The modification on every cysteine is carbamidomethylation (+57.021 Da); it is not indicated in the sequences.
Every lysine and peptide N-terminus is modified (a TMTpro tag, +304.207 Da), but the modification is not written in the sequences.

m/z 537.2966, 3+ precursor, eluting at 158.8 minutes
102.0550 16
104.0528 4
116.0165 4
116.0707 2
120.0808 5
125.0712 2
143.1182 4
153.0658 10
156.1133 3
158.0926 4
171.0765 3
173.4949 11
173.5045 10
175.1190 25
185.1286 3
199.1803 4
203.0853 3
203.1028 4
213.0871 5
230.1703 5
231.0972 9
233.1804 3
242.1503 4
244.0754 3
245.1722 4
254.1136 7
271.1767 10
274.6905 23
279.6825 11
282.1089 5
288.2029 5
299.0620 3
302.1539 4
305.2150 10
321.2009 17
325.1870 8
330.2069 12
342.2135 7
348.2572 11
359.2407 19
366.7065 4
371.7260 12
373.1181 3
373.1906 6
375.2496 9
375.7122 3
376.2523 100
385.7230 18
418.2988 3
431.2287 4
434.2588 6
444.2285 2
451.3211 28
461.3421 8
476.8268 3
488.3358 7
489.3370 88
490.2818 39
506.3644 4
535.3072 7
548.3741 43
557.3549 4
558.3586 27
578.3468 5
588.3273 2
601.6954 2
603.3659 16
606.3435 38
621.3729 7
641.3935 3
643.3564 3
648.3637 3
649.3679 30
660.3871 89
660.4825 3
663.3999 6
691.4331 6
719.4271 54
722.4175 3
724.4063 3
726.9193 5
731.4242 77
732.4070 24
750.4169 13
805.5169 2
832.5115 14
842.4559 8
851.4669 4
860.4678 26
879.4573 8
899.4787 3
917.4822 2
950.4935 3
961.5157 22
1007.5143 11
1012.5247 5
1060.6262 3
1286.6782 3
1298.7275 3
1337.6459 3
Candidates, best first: {"AICTEAGLMALR": "99%"}
Formula: C62[13C]7H121N17[15N]2O20S2
Theoretical neutral mass: 1608.8652 Da
Mass error: +1.7 ppm
Bond coverage: 11 of 11
Source protein: 26S proteasome regulatory subunit 4 (Psmc1, P62192)
Protein positions: 397-408
Neutral mass: 1608.868 Da
Stretches of unproven order: none
Assignments:
* 175.1190 = y1
* 288.2029 = y2
* 359.2407 = y3
* 490.2818 = y4
* 603.3659 = y5
* 660.3871 = y6
* 731.4242 = y7
* 860.4678 = y8
* 961.5157 = y9
* 376.2523 = b1
* 489.3370 = b2
* 649.3679 = b3
* 750.4169 = b4
* 879.4573 = b5
* 950.4935 = b6
* 1007.5143 = b7
* 158.0926 = y1-NH3
* 271.1767 = y2-NH3
* 342.2135 = y3-NH3
* 643.3564 = y6-NH3
* 842.4559 = y8-H2O
* 732.4070 = b4-H2O
* 348.2572 = a1
* 461.3421 = a2
* 621.3729 = a3
* 722.4175 = a4
* 851.4669 = a5
* 185.1286 = internal AL
* 203.0853 = internal MA
* 203.1028 = internal TE-CO
* 213.0871 = internal TE-H2O
* 231.0972 = internal TE
* 242.1503 = internal AGL
* 302.1539 = internal GLM
* 373.1906 = internal AGLM
* 102.0550 = Imm-E
* 104.0528 = Imm-M
* 305.2150 = whole tag

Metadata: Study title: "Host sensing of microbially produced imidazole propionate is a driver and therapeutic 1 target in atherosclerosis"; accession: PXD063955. This sample is of Mus musculus origin. The sample was digested using trypsin. Acquisition: HCD on Orbitrap Fusion.